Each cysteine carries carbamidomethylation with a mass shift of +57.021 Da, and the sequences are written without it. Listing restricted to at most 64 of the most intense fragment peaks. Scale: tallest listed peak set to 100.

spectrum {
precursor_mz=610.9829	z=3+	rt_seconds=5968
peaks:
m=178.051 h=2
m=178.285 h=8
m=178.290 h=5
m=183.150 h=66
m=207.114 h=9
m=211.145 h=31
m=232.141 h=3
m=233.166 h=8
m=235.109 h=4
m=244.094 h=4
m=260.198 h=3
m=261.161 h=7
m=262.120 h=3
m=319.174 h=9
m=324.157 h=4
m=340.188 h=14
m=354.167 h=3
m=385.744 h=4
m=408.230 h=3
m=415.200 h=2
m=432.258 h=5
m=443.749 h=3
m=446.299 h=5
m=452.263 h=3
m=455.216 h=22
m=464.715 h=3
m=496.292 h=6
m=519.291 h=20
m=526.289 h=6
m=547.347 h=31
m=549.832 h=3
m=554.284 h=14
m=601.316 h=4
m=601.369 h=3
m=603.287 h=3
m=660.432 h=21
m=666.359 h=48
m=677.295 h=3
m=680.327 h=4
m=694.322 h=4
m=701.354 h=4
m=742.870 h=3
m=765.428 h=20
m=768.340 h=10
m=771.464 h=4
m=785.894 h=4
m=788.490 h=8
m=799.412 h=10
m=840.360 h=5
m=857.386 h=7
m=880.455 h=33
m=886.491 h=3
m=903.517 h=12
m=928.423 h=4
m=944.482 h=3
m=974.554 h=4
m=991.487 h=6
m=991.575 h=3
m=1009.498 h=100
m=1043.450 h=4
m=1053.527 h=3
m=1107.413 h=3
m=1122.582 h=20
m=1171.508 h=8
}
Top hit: FLFNN[Deamidated]GYADQITSVLK (favoured, 65%); FLFN[Deamidated]NGYADQITSVLK (outside chance, 30%)
From protein: Bifunctional aldehyde-alcohol dehydrogenase AdhE (adhE, P0A9Q8)
Residues: 489-504
Species: Escherichia coli
Fragment assignments (best match):
547.347  y5
660.432  y6
903.517  y8
788.490  y7
233.166  a2
1171.508  b10
857.386  b7
261.161  b2
446.299  y4
840.360  b7-NH3
974.554  y9
785.894  y14^2
771.464  y7-NH3
928.423  b8
1043.450  b9
694.322  b6
385.744  y7-H2O^2
886.491  y8-NH3
260.198  y2
452.263  y8^2
677.295  b6-NH3
443.749  y8-NH3^2
408.230  b3

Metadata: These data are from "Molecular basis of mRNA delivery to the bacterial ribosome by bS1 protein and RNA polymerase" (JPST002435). The sample was sourced from Escherichia coli. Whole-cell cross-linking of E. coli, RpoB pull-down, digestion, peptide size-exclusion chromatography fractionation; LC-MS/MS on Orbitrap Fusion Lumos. Sample details: fraction: peptide SEC fraction 10. Proteolysis: trypsin. For these measurements the instrument was Orbitrap Fusion Lumos and fragmentation was done by HCD.